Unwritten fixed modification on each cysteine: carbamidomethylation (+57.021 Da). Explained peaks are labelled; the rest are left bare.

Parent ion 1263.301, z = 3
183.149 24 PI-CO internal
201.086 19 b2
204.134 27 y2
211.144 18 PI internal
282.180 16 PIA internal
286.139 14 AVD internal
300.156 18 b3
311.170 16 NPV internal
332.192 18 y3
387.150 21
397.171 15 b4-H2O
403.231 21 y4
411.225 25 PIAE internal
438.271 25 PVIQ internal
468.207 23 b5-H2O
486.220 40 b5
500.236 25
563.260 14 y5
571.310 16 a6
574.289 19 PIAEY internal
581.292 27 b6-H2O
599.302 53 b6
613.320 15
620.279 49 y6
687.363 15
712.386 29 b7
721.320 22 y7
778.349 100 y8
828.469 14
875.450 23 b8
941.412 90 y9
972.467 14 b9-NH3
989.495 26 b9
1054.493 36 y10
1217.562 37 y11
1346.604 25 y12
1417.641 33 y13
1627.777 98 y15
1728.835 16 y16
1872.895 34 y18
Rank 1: EAVDAILYNPVIQSVGFVGSTPIAEYIYGTGCAQGK
ID confidence: 99%
Modified residues: only the fixed ones | Formula: C171H263N41O54S | Calculated mass: 3786.8815 Da | From protein: methylmalonate-semialdehyde dehydrogenase (CoA acylating) (mmsA, Q5LRC6)

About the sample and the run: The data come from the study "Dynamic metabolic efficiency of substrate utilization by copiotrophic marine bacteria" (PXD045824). The study's record names Alteromonas macleodii and Ruegeria pomeroyi DSS-3. Sample details: strain: DSS-3; material: cells; medium: acetate. The protease used was trypsin. The instrument used was Orbitrap Fusion.